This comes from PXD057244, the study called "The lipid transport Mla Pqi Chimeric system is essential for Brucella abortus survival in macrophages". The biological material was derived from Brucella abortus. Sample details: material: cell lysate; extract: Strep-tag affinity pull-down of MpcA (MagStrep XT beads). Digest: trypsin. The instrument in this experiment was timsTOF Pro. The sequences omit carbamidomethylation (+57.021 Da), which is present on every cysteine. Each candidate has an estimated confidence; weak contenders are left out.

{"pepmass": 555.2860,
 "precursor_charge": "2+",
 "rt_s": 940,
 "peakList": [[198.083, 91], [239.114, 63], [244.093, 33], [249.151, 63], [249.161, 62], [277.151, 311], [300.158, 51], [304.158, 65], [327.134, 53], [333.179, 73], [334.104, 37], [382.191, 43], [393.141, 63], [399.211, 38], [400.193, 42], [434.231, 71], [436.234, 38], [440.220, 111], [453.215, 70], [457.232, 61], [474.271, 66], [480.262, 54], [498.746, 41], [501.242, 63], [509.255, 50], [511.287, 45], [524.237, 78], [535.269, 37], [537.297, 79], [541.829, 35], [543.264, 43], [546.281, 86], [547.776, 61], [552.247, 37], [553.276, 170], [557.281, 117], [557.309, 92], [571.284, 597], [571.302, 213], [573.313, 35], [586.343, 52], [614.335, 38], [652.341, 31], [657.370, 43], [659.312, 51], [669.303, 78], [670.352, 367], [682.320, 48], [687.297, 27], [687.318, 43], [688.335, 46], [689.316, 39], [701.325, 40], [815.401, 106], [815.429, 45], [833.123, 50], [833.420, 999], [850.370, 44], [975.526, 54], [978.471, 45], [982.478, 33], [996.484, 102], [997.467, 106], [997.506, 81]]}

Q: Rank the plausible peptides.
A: LYYVHTGEK (confidence 0.99)

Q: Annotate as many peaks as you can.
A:
239.114: int. HT
249.161: a2
327.134: int. YY
333.179: y3
434.231: y4
440.220: b3
498.746: y8^2
546.281: precursor-H2O^2
553.276: y5-H2O
571.284: y5
652.341: y6-H2O
670.352: y6
815.401: y7-H2O
833.420: y7
978.471: y8-H2O
996.484: y8

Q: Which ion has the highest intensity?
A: m/z 833.420: y7, the last 7 residues (YVHTGEK), charge 1+.

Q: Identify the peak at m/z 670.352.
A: At m/z 670.352: y6, corresponding to the last 6 residues (VHTGEK), charge 1+.

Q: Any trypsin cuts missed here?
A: No site was missed.

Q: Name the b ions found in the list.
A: b3.